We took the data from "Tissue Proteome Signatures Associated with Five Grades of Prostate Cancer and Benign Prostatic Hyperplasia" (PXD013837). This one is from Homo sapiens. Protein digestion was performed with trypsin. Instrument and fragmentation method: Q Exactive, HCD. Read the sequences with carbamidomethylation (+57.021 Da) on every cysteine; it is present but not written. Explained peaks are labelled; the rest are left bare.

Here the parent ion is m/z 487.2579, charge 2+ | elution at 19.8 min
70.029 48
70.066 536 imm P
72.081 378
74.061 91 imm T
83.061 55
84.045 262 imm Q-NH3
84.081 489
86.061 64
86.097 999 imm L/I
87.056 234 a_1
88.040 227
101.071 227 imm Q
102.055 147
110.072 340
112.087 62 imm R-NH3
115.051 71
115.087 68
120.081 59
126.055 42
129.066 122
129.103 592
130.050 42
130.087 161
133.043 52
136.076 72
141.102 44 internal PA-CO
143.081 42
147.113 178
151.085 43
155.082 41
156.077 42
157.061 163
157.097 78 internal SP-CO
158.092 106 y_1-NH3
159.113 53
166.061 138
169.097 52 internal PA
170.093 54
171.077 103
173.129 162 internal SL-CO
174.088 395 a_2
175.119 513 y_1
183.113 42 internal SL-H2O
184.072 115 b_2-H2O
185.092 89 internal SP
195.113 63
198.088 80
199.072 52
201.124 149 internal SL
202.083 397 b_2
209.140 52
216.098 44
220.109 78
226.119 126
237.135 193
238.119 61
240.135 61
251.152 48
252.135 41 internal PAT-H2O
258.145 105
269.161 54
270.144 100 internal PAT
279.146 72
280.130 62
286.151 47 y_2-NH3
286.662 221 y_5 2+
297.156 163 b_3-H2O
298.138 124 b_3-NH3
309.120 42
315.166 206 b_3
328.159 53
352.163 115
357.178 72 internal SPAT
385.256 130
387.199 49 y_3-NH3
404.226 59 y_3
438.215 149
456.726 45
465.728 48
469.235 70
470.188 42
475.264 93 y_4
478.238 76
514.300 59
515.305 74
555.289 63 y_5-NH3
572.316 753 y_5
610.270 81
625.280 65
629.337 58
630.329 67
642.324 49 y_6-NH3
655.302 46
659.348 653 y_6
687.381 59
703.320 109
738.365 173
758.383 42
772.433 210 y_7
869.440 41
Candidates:
#1 NSLSPATQR (confidence 0.99)
Modifications: none
Molecular formula: C39H68N14O15
Theoretical neutral mass: 972.4989 Da
Precursor error: +2.5 ppm
Matched intensity: 53%
Backbone bonds with an ion: 6 of 8
From protein: Leiomodin-1 (LMOD1, P29536)
Neutral mass: 972.501 Da
Residues the ladder does not order: N1-S2, T7-Q8